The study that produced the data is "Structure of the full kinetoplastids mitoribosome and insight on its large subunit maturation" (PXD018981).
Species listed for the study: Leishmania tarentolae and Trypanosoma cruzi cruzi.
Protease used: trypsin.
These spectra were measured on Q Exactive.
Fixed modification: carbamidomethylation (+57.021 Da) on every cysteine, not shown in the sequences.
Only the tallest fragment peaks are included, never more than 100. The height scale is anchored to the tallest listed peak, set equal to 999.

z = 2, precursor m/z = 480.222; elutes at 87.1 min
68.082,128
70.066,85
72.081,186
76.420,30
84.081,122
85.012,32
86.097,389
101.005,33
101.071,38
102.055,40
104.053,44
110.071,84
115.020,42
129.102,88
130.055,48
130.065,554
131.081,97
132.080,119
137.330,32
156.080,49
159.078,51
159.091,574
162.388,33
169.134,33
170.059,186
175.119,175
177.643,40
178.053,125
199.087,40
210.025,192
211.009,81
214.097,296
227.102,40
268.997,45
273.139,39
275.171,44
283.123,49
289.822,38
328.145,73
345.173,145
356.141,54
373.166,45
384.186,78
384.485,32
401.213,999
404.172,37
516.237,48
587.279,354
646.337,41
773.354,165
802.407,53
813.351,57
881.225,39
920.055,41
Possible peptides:
  WWADPER, probability 99%
Modified residues: none
Chemical formula: C45H58N12O12
Monoisotopic mass: 958.4297 Da
Neutral mass: 958.429 Da
Peaks accounted for: 401.213 is y3 | 159.091 is imm. W | 587.279 is y5 | 175.119 is y1 | 773.354 is y6 | 345.173 is a2 | 70.066 is imm. P | 384.186 is y3-NH3 | 516.237 is y4 | 373.166 is b2 | 102.055 is imm. E | 227.102 is int PE